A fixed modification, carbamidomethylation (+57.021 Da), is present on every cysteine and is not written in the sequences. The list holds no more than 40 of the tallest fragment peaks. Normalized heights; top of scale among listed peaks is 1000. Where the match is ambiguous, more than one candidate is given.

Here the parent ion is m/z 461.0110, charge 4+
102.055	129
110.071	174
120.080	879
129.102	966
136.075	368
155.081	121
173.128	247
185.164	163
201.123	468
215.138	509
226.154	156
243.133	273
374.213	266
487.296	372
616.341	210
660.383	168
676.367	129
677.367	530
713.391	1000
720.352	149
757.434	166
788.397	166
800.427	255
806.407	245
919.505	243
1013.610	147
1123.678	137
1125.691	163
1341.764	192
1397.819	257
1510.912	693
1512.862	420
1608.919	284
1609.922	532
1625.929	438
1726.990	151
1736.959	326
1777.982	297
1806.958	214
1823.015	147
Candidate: NTDLSRILKSPEIQRA [secure]
Modified residues: none; Chemical formula: C78H137N25O26; Mass error: -1.0 ppm; Explained intensity: 36%; Bond coverage: 9 of 15; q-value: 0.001; Source protein: Large ribosomal subunit protein uL4 (Rpl4, Q9D8E6); Protein's organism: Mus musculus; Observed mass: 1840.015 Da; Stretches of unproven order: S5-I7, L8-S10, Q14-A16
Peak identities: y3 = 374.213 | y4 = 487.296 | y5 = 616.341 | y6 = 713.391 | y12 = 1397.819 | y13 = 1510.912 | y14 = 1625.929 | y15 = 1726.990 | b7 = 800.427 | y14-17 = 1608.919 | immonium E = 102.055 | y14-17+i = 1609.922

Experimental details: Sample origin: Mus musculus. Peptides analyzed as is, no protease digest. What were the spectra measured on? Q Exactive.